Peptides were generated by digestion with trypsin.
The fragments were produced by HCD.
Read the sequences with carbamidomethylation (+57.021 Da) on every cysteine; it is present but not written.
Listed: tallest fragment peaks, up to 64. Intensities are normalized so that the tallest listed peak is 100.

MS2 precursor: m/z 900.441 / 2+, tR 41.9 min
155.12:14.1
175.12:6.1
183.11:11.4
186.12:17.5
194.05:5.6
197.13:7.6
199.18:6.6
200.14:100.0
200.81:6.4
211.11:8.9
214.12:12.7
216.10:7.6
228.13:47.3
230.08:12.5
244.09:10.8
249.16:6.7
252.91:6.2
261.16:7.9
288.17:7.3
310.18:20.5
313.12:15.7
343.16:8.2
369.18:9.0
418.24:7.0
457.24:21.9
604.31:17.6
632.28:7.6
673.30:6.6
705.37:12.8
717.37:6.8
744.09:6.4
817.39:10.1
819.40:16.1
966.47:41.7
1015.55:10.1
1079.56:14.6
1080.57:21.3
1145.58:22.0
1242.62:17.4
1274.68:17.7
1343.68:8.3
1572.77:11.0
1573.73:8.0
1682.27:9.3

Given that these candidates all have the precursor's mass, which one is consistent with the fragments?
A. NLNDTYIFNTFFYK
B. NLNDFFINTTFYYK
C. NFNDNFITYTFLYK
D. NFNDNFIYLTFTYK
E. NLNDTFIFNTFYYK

The peptide is NLNDTYIFNTFFYK (A).

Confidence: very high
Interpreted peaks: y2 at 310.18, y3 at 457.24, y4 at 604.31, y5 at 705.37, y6 at 819.40, y7 at 966.47, y8 at 1079.56, y9 at 1242.62, y10 at 1343.68, y12 at 1572.77, b2 at 228.13, b2-NH3 at 211.11, b7-NH3 at 817.39, a2 at 200.14, int(NT) at 216.10, int(ND) at 230.08, int(IF) at 261.16, int(LND) at 343.16